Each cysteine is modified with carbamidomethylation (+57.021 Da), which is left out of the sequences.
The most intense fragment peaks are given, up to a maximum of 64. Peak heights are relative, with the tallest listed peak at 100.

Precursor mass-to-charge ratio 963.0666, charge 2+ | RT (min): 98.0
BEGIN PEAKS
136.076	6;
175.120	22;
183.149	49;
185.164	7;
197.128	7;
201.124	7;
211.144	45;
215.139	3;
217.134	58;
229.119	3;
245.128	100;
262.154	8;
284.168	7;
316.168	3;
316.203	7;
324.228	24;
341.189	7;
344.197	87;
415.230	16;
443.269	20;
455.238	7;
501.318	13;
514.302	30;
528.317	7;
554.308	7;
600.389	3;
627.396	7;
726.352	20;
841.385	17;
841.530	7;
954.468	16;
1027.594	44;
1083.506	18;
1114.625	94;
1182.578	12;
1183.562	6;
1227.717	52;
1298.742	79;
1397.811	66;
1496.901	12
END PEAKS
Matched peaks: y1 +R at 175.120, y4 +NIV at 501.318, y5 +V at 600.389, y7 +QL at 841.530, y9 +GE at 1027.594, y9++ at 514.302, y10 +S at 1114.625, y11 +I at 1227.717, y12 +A at 1298.742, y13 +V at 1397.811, y14 +V at 1496.901, b5 at 528.317, b6 +V at 627.396, internal-IS at 201.124, internal-PF-CO at 217.134, internal-PF at 245.128, internal-APF at 316.168, internal-PFV at 344.197, internal-PFVV at 443.269
Call: LAPFVVAISGEQLVNIVR
Match confidence: 99%
Formula: C89H149N23O24
Mass error: +2.1 ppm
Bonds covered: 10 of 17
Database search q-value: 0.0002
Order taken from the database: L1-F4, G10-E11, Q12-L13, N15-V17

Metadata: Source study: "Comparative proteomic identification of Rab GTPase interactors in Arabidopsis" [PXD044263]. Sampled organism(s): Arabidopsis thaliana. Recorded for this sample: strain: Col-0; material: roots; treatment: naphthyl acetic acid; dose: 5 µM; time: 3 days after treatment (17 days growth); medium: 0.3x Murashige and Skoog, 1% sucrose, liquid; extract: anti-GFP co-immunoprecipitation of crosslinked microsomes. Proteins were proteolysed with trypsin. The experiment used Q Exactive as its mass spectrometer.